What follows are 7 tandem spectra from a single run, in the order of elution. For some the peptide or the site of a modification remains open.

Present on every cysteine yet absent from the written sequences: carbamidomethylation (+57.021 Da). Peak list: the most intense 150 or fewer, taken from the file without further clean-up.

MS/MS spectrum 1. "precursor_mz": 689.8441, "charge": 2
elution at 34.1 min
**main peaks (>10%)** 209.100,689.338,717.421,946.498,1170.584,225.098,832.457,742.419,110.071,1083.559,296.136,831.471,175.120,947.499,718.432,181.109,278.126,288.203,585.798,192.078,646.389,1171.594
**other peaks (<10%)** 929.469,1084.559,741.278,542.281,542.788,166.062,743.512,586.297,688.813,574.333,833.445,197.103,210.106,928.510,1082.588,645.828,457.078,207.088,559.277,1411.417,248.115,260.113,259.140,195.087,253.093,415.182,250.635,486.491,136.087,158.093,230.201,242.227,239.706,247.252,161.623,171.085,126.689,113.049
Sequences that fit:
* AHSHNN[Deamidated]AGTVTLR [70%]
* AHSHN[Deamidated]NAGTVTLR [25%]
Fragment assignments (first sequence): 110.07 -> imm H, 158.09 -> y1-NH3, 175.12 -> y1, 181.11 -> a2, 197.10 -> internal-HS-CO, 207.09 -> internal-HS-H2O, 209.10 -> b2, 210.11 -> b2 isotope, 225.10 -> internal-HS, 278.13 -> b3-H2O, 288.20 -> y2, 296.14 -> b3, 415.18 -> b4-H2O, 542.28 -> y10^2, 542.79 -> y10^2 isotope, 585.80 -> y11^2, 586.30 -> y11^2 isotope, 646.39 -> y6, 717.42 -> y7, 832.46 -> y8, 929.47 -> y9-NH3, 946.50 -> y9, 947.50 -> y9 isotope, 1083.56 -> y10, 1084.56 -> y10 isotope, 1170.58 -> y11, 1171.59 -> y11 isotope

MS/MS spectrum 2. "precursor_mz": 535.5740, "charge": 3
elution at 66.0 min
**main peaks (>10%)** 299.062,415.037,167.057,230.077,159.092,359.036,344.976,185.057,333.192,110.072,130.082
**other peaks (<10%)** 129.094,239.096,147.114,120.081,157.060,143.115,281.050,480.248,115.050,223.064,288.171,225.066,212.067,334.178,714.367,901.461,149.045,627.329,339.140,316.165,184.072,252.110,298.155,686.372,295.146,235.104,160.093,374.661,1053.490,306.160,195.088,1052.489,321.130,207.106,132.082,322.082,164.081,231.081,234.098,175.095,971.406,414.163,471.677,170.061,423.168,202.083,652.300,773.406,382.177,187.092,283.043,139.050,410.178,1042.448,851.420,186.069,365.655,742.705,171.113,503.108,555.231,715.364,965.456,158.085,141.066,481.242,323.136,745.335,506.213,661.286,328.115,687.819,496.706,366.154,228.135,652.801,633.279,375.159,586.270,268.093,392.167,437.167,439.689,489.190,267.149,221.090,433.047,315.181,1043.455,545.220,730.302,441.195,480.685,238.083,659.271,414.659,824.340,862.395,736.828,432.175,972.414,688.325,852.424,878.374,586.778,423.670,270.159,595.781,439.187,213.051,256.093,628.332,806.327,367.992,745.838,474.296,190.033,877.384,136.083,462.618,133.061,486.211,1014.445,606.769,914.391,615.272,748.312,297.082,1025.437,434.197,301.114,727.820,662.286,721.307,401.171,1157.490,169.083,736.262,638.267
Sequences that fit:
* NN[Deamidated]AGGHSNHSFFWK as its M+1 isotope [85%]
* other [15%]
Modifications: deamidation on N2; Order not shown by the fragments: G4-H6
Fragment assignments: 110.07 -> imm H, 120.08 -> imm F, 147.11 -> y1, 159.09 -> imm W, 160.09 -> imm W isotope, 202.08 -> a2, 212.07 -> b2-H2O, 213.05 -> b2-NH3, 230.08 -> b2, 231.08 -> b2 isotope, 252.11 -> internal-GGH, 301.11 -> b3, 315.18 -> y2-H2O, 316.17 -> y2-NH3, 321.13 -> internal-HSN-H2O, 333.19 -> y2, 339.14 -> internal-HSN, 382.18 -> internal-SFF, 437.17 -> b9-NH3^2, 480.69 -> b10-NH3^2, 486.21 -> internal-NHSF, 489.19 -> b10^2, 586.27 -> y9-H2O^2, 615.27 -> y10-NH3^2, 627.33 -> y4, 628.33 -> y4 isotope, 652.30 -> y11^2, 652.80 -> y11^2 isotope, 687.82 -> y12^2, 688.33 -> y12^2 isotope, 714.37 -> y5, 715.36 -> y5 isotope, 736.26 -> b8-NH3, 736.83 -> y13-NH3^2, 745.34 -> y13^2, 745.84 -> y13^2 isotope, 851.42 -> y6, 852.42 -> y6 isotope, 965.46 -> y7, 1052.49 -> y8, 1053.49 -> y8 isotope

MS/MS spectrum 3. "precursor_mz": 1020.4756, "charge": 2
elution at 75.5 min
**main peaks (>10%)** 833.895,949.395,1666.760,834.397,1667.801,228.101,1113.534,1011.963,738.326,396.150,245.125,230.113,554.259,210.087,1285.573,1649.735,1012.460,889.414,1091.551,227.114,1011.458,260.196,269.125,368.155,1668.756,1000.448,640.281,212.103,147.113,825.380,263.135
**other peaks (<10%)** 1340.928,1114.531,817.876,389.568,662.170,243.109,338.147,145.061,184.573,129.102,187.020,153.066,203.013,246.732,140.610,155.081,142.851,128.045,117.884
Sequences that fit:
* GSTQPGNLGDLGSATCNQLK with a sodium ion in place of a proton (+21.982 Da); the site is not settled [40%]
* other [60%]
Fragment assignments: 129.10 -> y1-H2O, 145.06 -> b2, 147.11 -> y1, 155.08 -> internal-PG, 212.10 -> internal-TQ-H2O, 228.10 -> b3-H2O, 230.11 -> internal-TQ, 243.11 -> internal-NQ, 260.20 -> y2, 269.13 -> internal-PGN, 825.38 -> y16-NH3^2, 833.90 -> y16^2, 834.40 -> y16^2 isotope, 889.41 -> y17-NH3^2, 949.40 -> b10, 1011.46 -> precursor-H2O^2, 1011.96 -> precursor-NH3^2, 1012.46 -> precursor-NH3^2 isotope, 1091.55 -> y10, 1285.57 -> y12, 1649.74 -> y16-NH3, 1666.76 -> y16

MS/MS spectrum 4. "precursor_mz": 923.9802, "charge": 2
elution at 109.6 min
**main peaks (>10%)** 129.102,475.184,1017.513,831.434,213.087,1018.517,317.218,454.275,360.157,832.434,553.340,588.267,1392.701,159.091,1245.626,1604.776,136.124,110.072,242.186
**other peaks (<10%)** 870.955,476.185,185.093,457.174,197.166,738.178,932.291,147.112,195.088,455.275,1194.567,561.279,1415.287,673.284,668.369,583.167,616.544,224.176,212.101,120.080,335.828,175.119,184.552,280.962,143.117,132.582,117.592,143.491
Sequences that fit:
* KLPDFDIWYDVHGIK as its M+1 isotope [99%]
Modifications: none; Order not shown by the fragments: K1-L2, P3-F5, D6-I7, V11-H12, G13-I14
Fragment assignments: 110.07 -> imm H, 120.08 -> imm F, 129.10 -> y1-H2O, 147.11 -> y1, 159.09 -> imm W, 224.18 -> b2-H2O, 242.19 -> b2, 317.22 -> y3, 360.16 -> internal-PDF, 475.18 -> internal-PDFD, 476.19 -> internal-PDFD isotope, 553.34 -> y5, 588.27 -> internal-PDFDI, 668.37 -> y6, 831.43 -> y7, 832.43 -> y7 isotope, 1017.51 -> y8, 1018.52 -> y8 isotope, 1245.63 -> y10, 1604.78 -> y13

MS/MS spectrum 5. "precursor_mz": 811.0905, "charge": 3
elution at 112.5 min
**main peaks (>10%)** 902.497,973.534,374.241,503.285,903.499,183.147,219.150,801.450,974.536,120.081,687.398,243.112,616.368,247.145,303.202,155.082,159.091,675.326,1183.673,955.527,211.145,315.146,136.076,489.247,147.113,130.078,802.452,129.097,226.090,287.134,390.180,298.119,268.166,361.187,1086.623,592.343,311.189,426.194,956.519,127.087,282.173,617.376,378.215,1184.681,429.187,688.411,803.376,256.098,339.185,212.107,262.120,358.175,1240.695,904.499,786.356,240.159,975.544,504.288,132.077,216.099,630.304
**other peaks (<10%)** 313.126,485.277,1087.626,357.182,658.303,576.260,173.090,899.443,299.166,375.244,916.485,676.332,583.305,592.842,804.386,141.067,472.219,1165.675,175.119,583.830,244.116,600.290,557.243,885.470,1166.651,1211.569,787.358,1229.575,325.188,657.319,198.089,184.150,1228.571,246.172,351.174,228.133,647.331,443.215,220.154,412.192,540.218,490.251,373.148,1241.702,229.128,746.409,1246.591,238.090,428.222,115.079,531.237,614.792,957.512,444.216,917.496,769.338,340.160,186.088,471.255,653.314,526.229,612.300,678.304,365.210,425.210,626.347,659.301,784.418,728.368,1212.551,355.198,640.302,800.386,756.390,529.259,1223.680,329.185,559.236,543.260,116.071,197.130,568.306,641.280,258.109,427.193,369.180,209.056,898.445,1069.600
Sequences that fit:
* VFNQWQLDGTGPLATNAIEAGVK as its M+2 isotope [99%]
Modifications: none; Order not shown by the fragments: V1-F2, Q6-T10, N16-A17, G21-V22
Fragment assignments: 115.08 -> y2-NH3^2, 120.08 -> imm F, 127.09 -> internal-GP-CO, 147.11 -> y1, 155.08 -> internal-GP, 159.09 -> imm W, 186.09 -> internal-NA, 198.09 -> internal-TN-H2O, 211.15 -> internal-PL, 216.10 -> internal-TN, 219.15 -> a2, 220.15 -> a2 isotope, 228.13 -> internal-AGV, 247.15 -> b2, 258.11 -> internal-EAG, 262.12 -> internal-FN, 268.17 -> internal-GPL, 287.13 -> internal-ATN, 303.20 -> y3, 315.15 -> internal-QW, 358.18 -> internal-ATNA, 361.19 -> b3, 374.24 -> y4, 375.24 -> y4 isotope, 390.18 -> internal-FNQ, 429.19 -> internal-NQW, 472.22 -> b4-NH3, 485.28 -> y5-H2O, 489.25 -> b4, 490.25 -> b4 isotope, 503.29 -> y5, 504.29 -> y5 isotope, 543.26 -> internal-WQLD, 576.26 -> internal-FNQW, 583.83 -> y12-NH3^2, 592.34 -> y12^2, 592.84 -> y12^2 isotope, 616.37 -> y6, 617.38 -> y6 isotope, 647.33 -> a5, 657.32 -> b5-H2O, 658.30 -> b5-NH3, 659.30 -> b5-NH3 isotope, 675.33 -> b5, 676.33 -> b5 isotope, 784.42 -> y8-NH3, 786.36 -> b6-NH3, 787.36 -> b6-NH3 isotope, 801.45 -> y8, 802.45 -> y8 isotope, 885.47 -> y9-NH3, 899.44 -> b7-NH3, 902.50 -> y9, 903.50 -> y9 isotope, 904.50 -> y9 2nd isotope, 955.53 -> y10-H2O, 973.53 -> y10, 974.54 -> y10 isotope, 975.54 -> y10 2nd isotope, 1069.60 -> y11-NH3, 1086.62 -> y11, 1087.63 -> y11 isotope, 1166.65 -> y12-NH3, 1183.67 -> y12, 1184.68 -> y12 isotope, 1228.57 -> b11-H2O, 1229.58 -> b11-H2O isotope, 1240.70 -> y13, 1241.70 -> y13 isotope, 1246.59 -> b11

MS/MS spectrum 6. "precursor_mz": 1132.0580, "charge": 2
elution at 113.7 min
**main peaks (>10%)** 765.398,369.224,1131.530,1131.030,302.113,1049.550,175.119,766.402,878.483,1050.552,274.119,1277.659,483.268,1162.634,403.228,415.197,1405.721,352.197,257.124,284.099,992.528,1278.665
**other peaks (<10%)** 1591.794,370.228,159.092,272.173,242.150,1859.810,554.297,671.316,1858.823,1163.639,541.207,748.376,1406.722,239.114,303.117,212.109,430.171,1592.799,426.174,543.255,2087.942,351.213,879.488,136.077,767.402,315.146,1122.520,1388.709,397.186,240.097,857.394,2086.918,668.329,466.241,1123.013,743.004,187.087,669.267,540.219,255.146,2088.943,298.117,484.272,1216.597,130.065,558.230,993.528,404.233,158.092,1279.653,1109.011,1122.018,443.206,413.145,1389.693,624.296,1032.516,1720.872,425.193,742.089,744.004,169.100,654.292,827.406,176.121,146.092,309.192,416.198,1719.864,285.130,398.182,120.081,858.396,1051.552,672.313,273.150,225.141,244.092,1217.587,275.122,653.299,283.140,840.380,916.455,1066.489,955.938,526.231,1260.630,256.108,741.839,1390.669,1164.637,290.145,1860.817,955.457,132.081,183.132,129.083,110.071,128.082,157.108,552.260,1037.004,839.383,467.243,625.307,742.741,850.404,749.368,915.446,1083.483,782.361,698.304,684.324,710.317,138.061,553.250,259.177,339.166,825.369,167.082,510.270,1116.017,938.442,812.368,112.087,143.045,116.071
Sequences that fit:
* DWIQQWQDLGNLPNANPPR as its M+1 isotope [99%]
Modifications: none; Order not shown by the fragments: D1-W2, P13-A15
Fragment assignments: 112.09 -> imm R-NH3, 157.11 -> y1-H2O, 158.09 -> y1-NH3, 159.09 -> imm W, 175.12 -> y1, 176.12 -> y1 isotope, 242.15 -> internal-IQ, 244.09 -> internal-QD, 255.15 -> y2-NH3, 257.12 -> internal-QQ, 272.17 -> y2, 274.12 -> a2, 275.12 -> a2 isotope, 283.14 -> internal-PNA, 284.10 -> b2-H2O, 302.11 -> b2, 303.12 -> b2 isotope, 315.15 -> internal-QW, 351.21 -> y3-H2O, 352.20 -> y3-NH3, 369.22 -> y3, 370.23 -> y3 isotope, 397.19 -> b3-H2O, 415.20 -> b3, 416.20 -> b3 isotope, 430.17 -> internal-WQD, 443.21 -> internal-QQW, 466.24 -> y4-NH3, 467.24 -> y4-NH3 isotope, 483.27 -> y4, 484.27 -> y4 isotope, 526.23 -> b4-NH3, 543.26 -> b4, 558.23 -> internal-QWQD, 653.30 -> b5-H2O, 654.29 -> b5-NH3, 671.32 -> b5, 748.38 -> y7-NH3, 765.40 -> y7, 766.40 -> y7 isotope, 767.40 -> y7 2nd isotope, 839.38 -> b6-H2O, 840.38 -> b6-H2O isotope, 857.39 -> b6, 858.40 -> b6 isotope, 878.48 -> y8, 879.49 -> y8 isotope, 915.45 -> y16-H2O^2, 992.53 -> y9, 993.53 -> y9 isotope, 1032.52 -> y10-NH3, 1049.55 -> y10, 1050.55 -> y10 isotope, 1051.55 -> y10 2nd isotope, 1162.63 -> y11, 1163.64 -> y11 isotope, 1164.64 -> y11 2nd isotope, 1260.63 -> y12-NH3, 1277.66 -> y12, 1278.67 -> y12 isotope, 1405.72 -> y13, 1406.72 -> y13 isotope, 1591.79 -> y14, 1592.80 -> y14 isotope, 1719.86 -> y15, 1720.87 -> y15 isotope

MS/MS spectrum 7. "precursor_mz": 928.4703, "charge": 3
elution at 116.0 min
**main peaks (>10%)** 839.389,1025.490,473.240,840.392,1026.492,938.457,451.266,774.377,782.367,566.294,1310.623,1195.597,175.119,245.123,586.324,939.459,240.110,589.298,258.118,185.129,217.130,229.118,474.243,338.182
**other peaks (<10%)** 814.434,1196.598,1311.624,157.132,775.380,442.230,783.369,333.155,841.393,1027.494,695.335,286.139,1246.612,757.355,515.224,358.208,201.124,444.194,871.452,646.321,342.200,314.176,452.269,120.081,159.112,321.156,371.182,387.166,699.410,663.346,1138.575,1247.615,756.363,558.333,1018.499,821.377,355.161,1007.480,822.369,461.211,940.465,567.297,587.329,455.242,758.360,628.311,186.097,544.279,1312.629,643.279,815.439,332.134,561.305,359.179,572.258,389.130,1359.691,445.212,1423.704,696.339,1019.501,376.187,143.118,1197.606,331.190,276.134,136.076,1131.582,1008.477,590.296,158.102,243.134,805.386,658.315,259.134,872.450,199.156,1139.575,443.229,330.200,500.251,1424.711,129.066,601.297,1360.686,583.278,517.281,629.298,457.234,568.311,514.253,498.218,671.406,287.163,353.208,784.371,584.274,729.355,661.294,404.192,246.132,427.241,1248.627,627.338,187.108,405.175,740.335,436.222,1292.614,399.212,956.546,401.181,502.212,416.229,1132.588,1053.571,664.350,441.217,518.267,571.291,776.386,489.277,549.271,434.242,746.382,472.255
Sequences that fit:
* ALEQFGQPFIDLIDGISVGSEDLYR as its M+1 isotope [99%]
Modifications: none; Order not shown by the fragments: A1-L2, E3-Q4, P8-F9
Fragment assignments: 120.08 -> imm F, 136.08 -> imm Y, 157.13 -> a2, 159.11 -> internal-SV-CO, 175.12 -> y1, 185.13 -> b2, 187.11 -> internal-SV, 201.12 -> internal-IS, 229.12 -> internal-ID, 243.13 -> internal-LE, 276.13 -> internal-QF, 286.14 -> internal-IDG, 321.16 -> y2-NH3, 333.16 -> internal-QFG, 338.18 -> y2, 342.20 -> internal-IDL, 376.19 -> internal-FID, 387.17 -> internal-EQF-H2O, 389.13 -> internal-GSED, 405.18 -> internal-EQF, 434.24 -> y3-NH3, 442.23 -> b4, 451.27 -> y3, 452.27 -> y3 isotope, 473.24 -> internal-PFID, 474.24 -> internal-PFID isotope, 549.27 -> y4-NH3, 561.31 -> a5, 566.29 -> y4, 567.30 -> y4 isotope, 571.29 -> b5-H2O, 586.32 -> internal-PFIDL, 587.33 -> internal-PFIDL isotope, 589.30 -> b5, 590.30 -> b5 isotope, 628.31 -> b6-H2O, 629.30 -> b6-NH3, 646.32 -> b6, 695.34 -> y5, 696.34 -> y5 isotope, 699.41 -> internal-PFIDLI, 746.38 -> a7, 756.36 -> b7-H2O, 757.36 -> b7-NH3, 758.36 -> b7-NH3 isotope, 774.38 -> b7, 775.38 -> b7 isotope, 776.39 -> b7 2nd isotope, 782.37 -> y6, 783.37 -> y6 isotope, 784.37 -> y6 2nd isotope, 821.38 -> y7-H2O, 822.37 -> y7-NH3, 839.39 -> y7, 840.39 -> y7 isotope, 841.39 -> y7 2nd isotope, 938.46 -> y8, 939.46 -> y8 isotope, 940.47 -> y8 2nd isotope, 1007.48 -> y9-H2O, 1008.48 -> y9-H2O isotope, 1018.50 -> b9, 1019.50 -> b9 isotope, 1025.49 -> y9, 1026.49 -> y9 isotope, 1027.49 -> y9 2nd isotope, 1131.58 -> b10, 1132.59 -> b10 isotope, 1138.58 -> y10, 1139.58 -> y10 isotope, 1195.60 -> y11, 1196.60 -> y11 isotope, 1197.61 -> y11 2nd isotope, 1246.61 -> b11, 1247.62 -> b11 isotope, 1248.63 -> b11 2nd isotope, 1292.61 -> y12-H2O, 1310.62 -> y12, 1311.62 -> y12 isotope, 1312.63 -> y12 2nd isotope, 1359.69 -> b12, 1360.69 -> b12 isotope, 1423.70 -> y13, 1424.71 -> y13 isotope

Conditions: Sample: Cercospora armoraciae. Sample conditions: material: hyphal exudate droplets; medium: potato dextrose agar; time: 20 days growth. Protease: trypsin. These spectra were measured on Orbitrap Fusion Lumos.